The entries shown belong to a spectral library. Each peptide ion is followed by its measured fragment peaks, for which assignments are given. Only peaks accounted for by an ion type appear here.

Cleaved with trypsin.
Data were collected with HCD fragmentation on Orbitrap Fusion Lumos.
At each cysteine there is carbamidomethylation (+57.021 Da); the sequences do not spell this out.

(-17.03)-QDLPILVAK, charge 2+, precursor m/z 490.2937
(129.102 10) <y1-H2O>
(130.086 6) <y1-NH3>
(147.112 16) <y1>
(183.149 34) <LP-CO internal>
(200.138 7) <y2-H2O>
(211.144 17) <LP internal>
(218.149 39) <y2>
(317.217 24) <y3>
(320.723 100) <y6(2+)>
(324.228 21) <LPI internal>
(409.207 8) <a4>
(423.295 12) <PILV internal>
(430.301 47) <y4>
(437.202 10) <b4>
(494.331 12) <PILVA internal>
(522.291 10) <a5>
(543.385 22) <y5>
(550.286 12) <b5>
(640.438 98) <y6>
Reliability: 99%

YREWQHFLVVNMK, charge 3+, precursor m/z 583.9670
(147.112 28) <y1>
(278.152 11) <y2>
(313.187 10) <VVN internal>
(382.176 10) <b5(2+)>
(392.195 25) <y3>
(450.708 83) <b6(2+)>
(474.235 12) <y4-NH3>
(491.262 17) <y4>
(494.277 23) <y8(2+)>
(524.242 61) <b7(2+)>
(578.288 15) <prec-NH3(3+)>
(578.625 21) <prec-NH3(3+) M+1>
(578.958 24) <prec-NH3(3+) M+2>
(580.784 59) <b8(2+)>
(590.331 32) <y5>
(630.318 50) <b9(2+)>
(679.853 17) <b10(2+)>
(680.351 21) <b10(2+) M+1>
(703.415 63) <y6>
(735.357 20) <a5>
(736.873 28) <b11(2+)>
(737.375 50) <b11(2+) M+1>
(763.351 100) <b5>
(850.483 54) <y7>
(900.412 35) <b6>
Reliability: 99%